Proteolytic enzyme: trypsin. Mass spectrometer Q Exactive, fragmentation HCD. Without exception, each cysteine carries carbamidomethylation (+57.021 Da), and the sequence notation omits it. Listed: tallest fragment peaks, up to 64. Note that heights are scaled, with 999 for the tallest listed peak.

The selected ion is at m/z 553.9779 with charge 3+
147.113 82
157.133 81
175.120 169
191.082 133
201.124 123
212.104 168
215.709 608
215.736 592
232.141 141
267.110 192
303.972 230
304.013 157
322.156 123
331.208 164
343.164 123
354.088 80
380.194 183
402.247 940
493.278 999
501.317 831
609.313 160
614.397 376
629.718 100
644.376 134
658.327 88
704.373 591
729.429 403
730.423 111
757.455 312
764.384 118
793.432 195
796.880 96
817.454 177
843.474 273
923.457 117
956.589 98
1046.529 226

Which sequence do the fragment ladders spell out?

The precursor's neutral mass is 1658.912 Da, given m/z 553.9779 and charge 3+.

y ions in order from the C-terminus, measured from water plus a proton (19.018):
y1 175.120: +156.102 = R
y2 232.141: +57.021 = G
y3 331.208: +99.067 = V
y4 402.247: +71.039 = A
y5 501.317: +99.070 = V
y6 614.397: +113.080 = L/I
y7 729.429: +115.032 = D
y8 843.474: +114.045 = N
From the last y ion to the whole peptide (MH+): 816.45 = residues not identified by this step

Here is the b series, read from the N-terminus and starting from a proton (1.007):
b2 267.110: +266.103 = a gap that fits E + H (order open)
b3 380.194: +113.084 = L/I
b4 493.278: +113.084 = L/I
b6 704.373: +211.095 = a gap that fits N + P (order open)
b7 817.454: +113.081 = L/I
b9 1046.529: +229.075 = a gap that fits D + N (order open)

These steps get as far as {266.103}LL{211.095}LNDLVAVGR, leaving the gaps open. Read L as L or I.

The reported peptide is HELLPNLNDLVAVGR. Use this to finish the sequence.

266.103 = HE (calculated 266.102)
211.095 = PN (calculated 211.096)
Its calculated mass is 1658.910 Da, and the precursor gives 1658.912.

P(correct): 99%
Peak assignments: 175.120 [y1], 212.104 [int PN], 232.141 [y2], 267.110 [b2], 331.208 [y3], 343.164 [int LND], 380.194 [b3], 402.247 [y4], 493.278 [b4], 501.317 [y5], 614.397 [y6], 704.373 [b6], 729.429 [y7], 817.454 [b7], 843.474 [y8], 1046.529 [b9]